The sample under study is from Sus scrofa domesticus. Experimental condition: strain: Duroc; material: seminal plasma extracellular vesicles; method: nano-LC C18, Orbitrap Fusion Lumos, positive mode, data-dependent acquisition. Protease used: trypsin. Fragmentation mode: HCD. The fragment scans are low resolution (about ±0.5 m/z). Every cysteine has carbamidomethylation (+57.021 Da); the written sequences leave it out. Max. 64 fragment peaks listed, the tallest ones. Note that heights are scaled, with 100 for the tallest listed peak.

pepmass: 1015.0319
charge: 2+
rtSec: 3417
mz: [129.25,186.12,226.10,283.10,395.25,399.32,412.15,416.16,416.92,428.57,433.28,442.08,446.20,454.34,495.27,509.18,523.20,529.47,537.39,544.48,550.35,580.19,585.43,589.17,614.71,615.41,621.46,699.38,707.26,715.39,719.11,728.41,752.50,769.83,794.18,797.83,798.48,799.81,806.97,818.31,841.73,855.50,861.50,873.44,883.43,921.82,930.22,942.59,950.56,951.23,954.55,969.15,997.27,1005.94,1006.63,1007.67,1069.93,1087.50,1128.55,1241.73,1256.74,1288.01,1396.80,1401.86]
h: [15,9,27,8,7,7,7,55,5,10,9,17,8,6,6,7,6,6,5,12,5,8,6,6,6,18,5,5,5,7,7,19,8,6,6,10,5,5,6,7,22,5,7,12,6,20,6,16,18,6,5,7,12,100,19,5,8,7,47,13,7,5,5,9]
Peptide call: EGPKTDCIWTILAKPGSR [almost certain, 99%]
Mass error: +1.5 ppm; Precursor neutral mass: 2028.049 Da; Peptide ends: one end was not made by the enzyme; Order not shown by the fragments: P3-K4, T5-D6, P15-R18
Annotated peaks: b4-NH3+ at 395.25 | y4-NH3+ at 399.32 | b4+ at 412.15 | y4+ at 416.16 | b5-H2O+ at 495.27 | y5+ at 544.48 | y6+ at 615.41 | y11++ at 621.46 | y7+ at 728.41 | y8+ at 841.73 | a8+ or y15++ at 873.44 | b8-H2O+ at 883.43 | y16++ at 921.82 | y9+ at 942.59 | y17++ at 950.56 | prec-H2O++ at 1005.94 | b9+ at 1087.50 | y10+ at 1128.55 | y11+ at 1241.73 | b12-H2O+ at 1396.80 | y12+ at 1401.86